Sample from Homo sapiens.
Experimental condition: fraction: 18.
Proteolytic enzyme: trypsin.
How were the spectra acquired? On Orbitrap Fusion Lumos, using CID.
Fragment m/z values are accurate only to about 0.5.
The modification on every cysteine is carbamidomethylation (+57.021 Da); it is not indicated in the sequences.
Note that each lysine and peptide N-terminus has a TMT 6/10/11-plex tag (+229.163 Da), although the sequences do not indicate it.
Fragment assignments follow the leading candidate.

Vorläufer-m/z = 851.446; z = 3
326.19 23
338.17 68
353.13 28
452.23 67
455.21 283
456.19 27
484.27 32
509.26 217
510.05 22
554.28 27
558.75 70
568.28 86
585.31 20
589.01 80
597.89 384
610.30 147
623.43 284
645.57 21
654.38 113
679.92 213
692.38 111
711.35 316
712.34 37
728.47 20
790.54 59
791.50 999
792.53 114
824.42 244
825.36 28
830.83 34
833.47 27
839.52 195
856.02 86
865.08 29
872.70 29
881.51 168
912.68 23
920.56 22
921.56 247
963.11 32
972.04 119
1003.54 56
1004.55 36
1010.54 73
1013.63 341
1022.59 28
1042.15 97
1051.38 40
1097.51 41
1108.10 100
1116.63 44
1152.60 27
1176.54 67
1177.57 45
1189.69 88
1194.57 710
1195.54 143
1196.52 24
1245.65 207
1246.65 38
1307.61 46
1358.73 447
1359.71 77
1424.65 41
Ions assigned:
- 791.50: b5
- 1194.57: y10
- 1358.73: b10
- 597.89: y10^2+
- 1013.63: b16-18^2+
- 711.35: y6
- 623.43: b9^2+
- 921.56: b14^2+
- 824.42: y7
- 509.26: y4
- 679.92: b10^2+
- 1245.65: b9
- 881.51: y15^2+
- 610.30: y5
- 1195.54: y10 isotope
- 792.53: b5 isotope
- 654.38: y11^2+
- 692.38: b4
- 1108.10: b18^2+
- 1042.15: b17-18^2+
- 1189.69: b19^2+
- 856.02: b13-18^2+
- 589.01: y10-18^2+
- 1359.71: b10 isotope
- 1010.54: y8
- 338.17: y2
- 1176.54: y10-18
- 452.23: y3
- 1003.54: b7
- 1307.61: y11
- 1116.63: b8
- 1097.51: y9
- 1246.65: b9 isotope
- 712.34: y6 isotope
- 1004.55: b7 isotope
- 963.11: b15-18^2+
- 865.08: b13^2+
- 1022.59: b16^2+
- 825.36: y7 isotope
- 912.68: b14-18^2+
- 728.47: b11^2+
Proposed sequence: SEFVVPDLELPSWLTTGNYR (99%)
Mods: only the fixed ones
Molecular formula: C115[13C]4H179N26[15N]O35
Calculated mass: 2551.3161 Da
Share of listed intensity explained: 84%
Bonds covered: 15 of 19
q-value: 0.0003
From protein: Ganglioside GM2 activator (GM2A, P17900)
Residues: 150-169